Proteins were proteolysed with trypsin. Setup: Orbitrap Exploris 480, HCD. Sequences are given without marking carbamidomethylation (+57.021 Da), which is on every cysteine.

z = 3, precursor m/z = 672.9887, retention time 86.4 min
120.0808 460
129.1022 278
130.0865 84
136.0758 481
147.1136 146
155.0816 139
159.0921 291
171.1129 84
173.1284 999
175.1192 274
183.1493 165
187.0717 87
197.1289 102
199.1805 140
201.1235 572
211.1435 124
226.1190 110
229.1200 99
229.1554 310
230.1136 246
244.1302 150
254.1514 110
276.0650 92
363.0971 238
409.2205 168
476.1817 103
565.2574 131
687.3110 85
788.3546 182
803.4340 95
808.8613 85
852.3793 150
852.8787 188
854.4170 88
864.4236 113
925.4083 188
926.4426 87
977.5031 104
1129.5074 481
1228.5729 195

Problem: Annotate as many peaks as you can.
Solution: 173.1284 = a2, 201.1235 = b2, 136.0758 = imm. Y, 1129.5074 = y9, 120.0808 = imm. F, 175.1192 = y1, 363.0971 = int SCD, 1228.5729 = y10, 852.8787 = y14 2+ 13C, 788.3546 = y6, 409.2205 = y3, 852.3793 = y14 2+, 565.2574 = y9 2+, 476.1817 = int LSCD, 229.1200 = int DL, 276.0650 = int CD, 808.8613 = y13 2+, 687.3110 = y5

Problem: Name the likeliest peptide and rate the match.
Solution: SLLSCDLVGFHTYDYAR
Confidence: near certain, 99%
Could also be: -

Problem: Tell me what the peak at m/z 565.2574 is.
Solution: The signal at m/z 565.2574 is annotated y9 2+: the last 9 residues (GFHTYDYAR), charge 2+.

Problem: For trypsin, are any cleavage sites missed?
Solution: Count: 0.

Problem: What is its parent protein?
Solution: Trehalose-6-phosphate synthase (TPS1, A0ABP0B3X5, Sporothrix eucalyptigena), residues 207 to 223.

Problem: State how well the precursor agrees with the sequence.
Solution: Using the theoretical m/z of 672.9876, one obtains an error of +1.6 ppm.